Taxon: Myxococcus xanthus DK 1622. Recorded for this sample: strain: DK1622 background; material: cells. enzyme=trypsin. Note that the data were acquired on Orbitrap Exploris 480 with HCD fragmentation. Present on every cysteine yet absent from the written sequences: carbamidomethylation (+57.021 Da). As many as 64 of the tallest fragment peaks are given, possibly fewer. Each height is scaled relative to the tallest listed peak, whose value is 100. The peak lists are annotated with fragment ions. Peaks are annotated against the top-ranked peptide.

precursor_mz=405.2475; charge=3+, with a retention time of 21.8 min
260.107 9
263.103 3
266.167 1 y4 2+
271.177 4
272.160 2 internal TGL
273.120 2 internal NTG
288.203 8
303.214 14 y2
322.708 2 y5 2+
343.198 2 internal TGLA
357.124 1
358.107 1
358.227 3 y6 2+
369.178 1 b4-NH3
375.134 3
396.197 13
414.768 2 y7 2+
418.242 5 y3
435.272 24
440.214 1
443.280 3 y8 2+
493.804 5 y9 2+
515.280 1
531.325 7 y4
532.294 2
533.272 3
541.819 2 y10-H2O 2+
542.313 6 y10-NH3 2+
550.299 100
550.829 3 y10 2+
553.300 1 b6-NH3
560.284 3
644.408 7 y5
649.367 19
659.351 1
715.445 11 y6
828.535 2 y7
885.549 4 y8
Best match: LNTGLAIIDKR
Assignment confidence: near certain
PTMs: none; Monoisotopic mass: 1212.7190 Da; Share of listed intensity explained: 30%; Bond coverage: 9 of 10; Species: Myxococcus xanthus; Measured neutral mass: 1212.721 Da; Residues the ladder does not order: K10-R11